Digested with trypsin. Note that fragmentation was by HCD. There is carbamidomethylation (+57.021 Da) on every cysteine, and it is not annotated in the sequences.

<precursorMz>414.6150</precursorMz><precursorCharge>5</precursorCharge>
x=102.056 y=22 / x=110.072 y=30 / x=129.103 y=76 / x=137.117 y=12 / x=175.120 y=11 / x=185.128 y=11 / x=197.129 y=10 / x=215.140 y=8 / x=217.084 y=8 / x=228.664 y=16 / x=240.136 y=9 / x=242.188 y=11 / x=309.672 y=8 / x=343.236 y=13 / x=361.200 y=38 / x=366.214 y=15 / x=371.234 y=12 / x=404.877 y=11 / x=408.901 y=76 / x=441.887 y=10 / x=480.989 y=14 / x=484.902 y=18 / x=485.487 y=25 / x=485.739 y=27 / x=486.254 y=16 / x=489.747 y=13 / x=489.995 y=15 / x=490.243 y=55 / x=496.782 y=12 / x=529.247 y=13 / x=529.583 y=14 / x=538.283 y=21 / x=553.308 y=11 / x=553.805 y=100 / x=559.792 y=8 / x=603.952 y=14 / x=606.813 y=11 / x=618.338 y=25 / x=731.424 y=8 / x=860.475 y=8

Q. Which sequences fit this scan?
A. LKELDEEHSQELKEWR
Conf.: 0.99

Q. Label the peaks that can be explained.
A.
175.120	y1
361.200	y2
490.243	y3
618.338	y4
309.672	y4^2
731.424	y5
366.214	y5^2
860.475	y6
538.283	y8^2
606.813	y9^2
404.877	y9^3
529.247	y12^3
242.188	b2
371.234	b3
486.254	y7-NH3^2
343.236	a3
102.056	E immonium
110.072	H immonium
529.583	y12^3 isotope

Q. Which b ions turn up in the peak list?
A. b2 and b3.

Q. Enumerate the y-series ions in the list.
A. y1, y2, y3, y4, y5, y6, y8, y9 and y12.